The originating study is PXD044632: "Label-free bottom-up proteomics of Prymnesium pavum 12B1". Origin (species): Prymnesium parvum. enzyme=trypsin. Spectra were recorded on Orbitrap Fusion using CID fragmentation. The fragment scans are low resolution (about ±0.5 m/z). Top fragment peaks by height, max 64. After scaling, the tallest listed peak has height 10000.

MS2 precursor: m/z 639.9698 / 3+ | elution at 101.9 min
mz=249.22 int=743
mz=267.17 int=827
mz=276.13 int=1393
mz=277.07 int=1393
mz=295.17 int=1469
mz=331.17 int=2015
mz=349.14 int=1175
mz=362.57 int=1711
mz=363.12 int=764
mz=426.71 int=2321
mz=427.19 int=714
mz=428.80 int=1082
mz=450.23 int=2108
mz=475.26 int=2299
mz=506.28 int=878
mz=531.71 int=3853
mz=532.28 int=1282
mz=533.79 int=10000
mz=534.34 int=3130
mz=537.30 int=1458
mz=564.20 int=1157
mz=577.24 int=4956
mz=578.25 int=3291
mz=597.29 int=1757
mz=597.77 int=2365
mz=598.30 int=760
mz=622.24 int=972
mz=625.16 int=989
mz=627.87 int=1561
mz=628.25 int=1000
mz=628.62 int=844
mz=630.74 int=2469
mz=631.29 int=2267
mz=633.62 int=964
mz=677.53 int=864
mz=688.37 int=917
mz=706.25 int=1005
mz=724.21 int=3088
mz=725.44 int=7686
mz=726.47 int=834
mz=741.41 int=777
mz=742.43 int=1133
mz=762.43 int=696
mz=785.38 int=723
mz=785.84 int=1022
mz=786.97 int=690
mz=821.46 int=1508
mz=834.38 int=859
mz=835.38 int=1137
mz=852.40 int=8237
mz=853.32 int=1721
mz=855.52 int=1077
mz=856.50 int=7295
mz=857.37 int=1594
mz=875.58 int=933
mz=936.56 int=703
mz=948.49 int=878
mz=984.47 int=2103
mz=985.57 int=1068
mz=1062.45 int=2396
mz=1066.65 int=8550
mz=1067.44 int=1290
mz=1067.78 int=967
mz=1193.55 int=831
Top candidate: FEGGDAFQPLMFQTTTK [very high]
Modified residues: none
Monoisotopic mass: 1916.8978 Da
Cleavages seen: 10 of 16
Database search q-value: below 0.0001
Precursor neutral mass: 1916.888 Da
Ion assignments: 249.22 = a2, 277.07 = b2, 331.17 = y3-H2O, 349.14 = y3, 426.71 = b8 2+, 428.80 = y7 2+, 450.23 = y4, 475.26 = b9 2+, 506.28 = b5, 531.71 = b10 2+, 533.79 = y9 2+, 577.24 = b6, 597.29 = b11 2+, 706.25 = b7-H2O, 724.21 = b7, 725.44 = y6, 726.47 = y6 iso1, 785.84 = b14 2+, 821.46 = y15 2+, 834.38 = b8-H2O, 852.40 = b8, 853.32 = b8 iso1, 856.50 = y7, 857.37 = y7 iso1, 1062.45 = b10, 1066.65 = y9, 1193.55 = b11